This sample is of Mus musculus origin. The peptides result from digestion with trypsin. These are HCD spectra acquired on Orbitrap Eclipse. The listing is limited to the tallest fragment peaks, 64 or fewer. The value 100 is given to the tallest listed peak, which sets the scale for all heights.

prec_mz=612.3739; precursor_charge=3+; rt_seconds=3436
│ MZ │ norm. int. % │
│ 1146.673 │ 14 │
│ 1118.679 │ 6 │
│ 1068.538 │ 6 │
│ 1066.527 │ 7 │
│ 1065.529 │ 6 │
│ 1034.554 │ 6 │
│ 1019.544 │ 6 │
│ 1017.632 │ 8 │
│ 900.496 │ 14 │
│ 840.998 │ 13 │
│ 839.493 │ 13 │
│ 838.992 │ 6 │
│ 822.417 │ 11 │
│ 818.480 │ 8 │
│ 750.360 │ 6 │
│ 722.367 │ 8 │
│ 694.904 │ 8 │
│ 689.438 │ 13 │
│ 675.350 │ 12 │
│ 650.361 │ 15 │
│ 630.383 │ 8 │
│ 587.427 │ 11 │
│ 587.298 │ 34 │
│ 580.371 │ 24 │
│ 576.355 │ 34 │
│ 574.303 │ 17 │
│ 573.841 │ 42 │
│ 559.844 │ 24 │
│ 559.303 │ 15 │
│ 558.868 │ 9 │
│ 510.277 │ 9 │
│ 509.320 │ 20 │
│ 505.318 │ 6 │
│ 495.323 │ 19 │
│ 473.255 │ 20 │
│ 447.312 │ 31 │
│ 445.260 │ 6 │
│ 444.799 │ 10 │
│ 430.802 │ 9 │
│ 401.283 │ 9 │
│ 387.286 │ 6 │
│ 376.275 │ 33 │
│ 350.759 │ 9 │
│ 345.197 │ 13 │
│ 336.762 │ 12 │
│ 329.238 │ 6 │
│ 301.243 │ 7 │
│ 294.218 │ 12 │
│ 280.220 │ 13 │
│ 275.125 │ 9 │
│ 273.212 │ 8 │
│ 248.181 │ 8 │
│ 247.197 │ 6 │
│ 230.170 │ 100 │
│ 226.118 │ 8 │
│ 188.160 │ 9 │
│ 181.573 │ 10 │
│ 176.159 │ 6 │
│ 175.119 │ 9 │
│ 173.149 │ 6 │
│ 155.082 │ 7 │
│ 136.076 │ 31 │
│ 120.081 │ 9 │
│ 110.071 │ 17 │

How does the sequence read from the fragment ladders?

Neutral mass 1834.100 Da (precursor m/z 612.3739, 3+).

y series, read from the C-terminus, starting from water plus a proton (19.018):
y1 376.275: +357.257 = K(+229.16)
y2 447.312: +71.037 = A
y3 576.355: +129.043 = E
y4 689.438: +113.083 = L/I
y5 818.480: +129.042 = E
y7 1034.554: +216.074 = tentatively D + T, or E + S, order unknown
Last y ion to MH+: 800.55 = a gap of unknown composition

Take a proton (1.007) as the start and read the b series from the N-terminus:
b1 587.427: +586.420 = K(+229.16) with the terminal +229.16
b ion 1017.632: +430.205 = a gap of unknown composition
b ion 1146.673: +129.041 = E

From b 587.427, y 1034.554 and the neutral mass: 214.13 = tentatively L/I + T, order unknown

These steps get as far as [TMT6plex]-K[TMT6plex]<gap 214.13><gap 216.074>ELEAK[TMT6plex], leaving the gaps open. Leu and Ile weigh the same, so both are written L.

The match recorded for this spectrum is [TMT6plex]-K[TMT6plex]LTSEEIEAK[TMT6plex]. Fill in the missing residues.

The gap of 214.13 is LT, calculated 214.132.
The gap of 216.074 is SE, calculated 216.075.
The whole peptide comes to 1834.102 Da, against 1834.100 measured.

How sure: 0.99
Annotated peaks:
tag ion 230.170
b6²⁺ 573.841
y3 576.355
y1 376.275
y2 447.312
b5²⁺ 509.320
y8-H2O²⁺ 559.303
b6 1146.673
y4 689.438
b1²⁺ 294.218
b1 587.427
b4²⁺ 444.799
b3²⁺ 401.283
b2²⁺ 350.759
b5 1017.632
b7²⁺ 630.383
y5 818.480
b8²⁺ 694.904
y7 1034.554
a6 1118.679